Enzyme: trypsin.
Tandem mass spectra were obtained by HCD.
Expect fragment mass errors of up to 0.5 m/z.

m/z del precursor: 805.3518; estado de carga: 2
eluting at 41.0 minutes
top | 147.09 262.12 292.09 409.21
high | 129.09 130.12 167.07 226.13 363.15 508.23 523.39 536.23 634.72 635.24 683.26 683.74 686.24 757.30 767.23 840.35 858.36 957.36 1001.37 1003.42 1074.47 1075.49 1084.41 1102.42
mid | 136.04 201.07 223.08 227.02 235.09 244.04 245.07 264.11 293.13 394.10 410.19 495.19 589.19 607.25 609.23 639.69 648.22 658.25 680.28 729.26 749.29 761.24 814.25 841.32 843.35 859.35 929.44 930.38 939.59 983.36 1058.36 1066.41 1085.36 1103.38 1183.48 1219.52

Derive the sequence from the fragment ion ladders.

For precursor m/z 805.3518 and charge 2+: neutral mass 1608.689 Da.

The y series goes from the C-terminus, and its starting value is water plus a proton (19.018):
y1 147.09: +128.07 = K/Q
y2 262.12: +115.03 = D
y3 409.21: +147.09 = F
y4 508.23: +99.02 = V
y5 609.23: +101.00 = T
y6 680.28: +71.05 = A
y7 843.35: +163.07 = Y
y8 1003.42: +160.07 = C(+57.02)
y9 1074.47: +71.05 = A
Going from the last y ion to the whole peptide (MH+): 535.23 = a stretch that the mass alone does not identify

Reading the b ions from the N-terminus, with a proton (1.007) as the start:
b2 245.07: +244.06 = a gap that may be D + E, or F + P, or L/I + M, or M(+15.99) + P (this step gives no order)
b4 536.23: +291.16 = a gap that may be C(+57.02) + M, or K/Q + Y (this step gives no order)
b5 607.25: +71.02 = A
b6 767.23: +159.98 = C(+57.02)
b7 930.38: +163.15 = Y
b8 1001.37: +70.99 = A
b9 1102.42: +101.05 = T

The steps fix [244.06 Da][291.16 Da]AC(cam)YATVFD(K/Q), where a mass stands for residues that they leave open.

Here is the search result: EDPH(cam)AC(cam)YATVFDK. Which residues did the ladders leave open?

ED accounts for the 244.06 gap (calc. 244.070).
PH(cam) accounts for the 291.16 gap (calc. 291.133).
Peptide mass: 1608.688 Da (calculated).

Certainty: high
Annotation:
y1 147.09
y2 262.12
y3 409.21
y4 508.23
y5 609.23
y6 680.28
y7 843.35
y8 1003.42
y9 1074.47
y10++ 634.72
y11++ 683.26
b2 245.07
b4 536.23
b5 607.25
b6 767.23
b7 930.38
b8 1001.37
b9 1102.42
y1-H2O 129.09
b5-H2O 589.19
b6-H2O 749.29
b8-H2O 983.36
b9-H2O 1084.41
b10-H2O 1183.48
immonium Y 136.04
y3 M+1 410.19
y9 M+1 1075.49
b9-H2O M+1 1085.36
b9 M+1 1103.38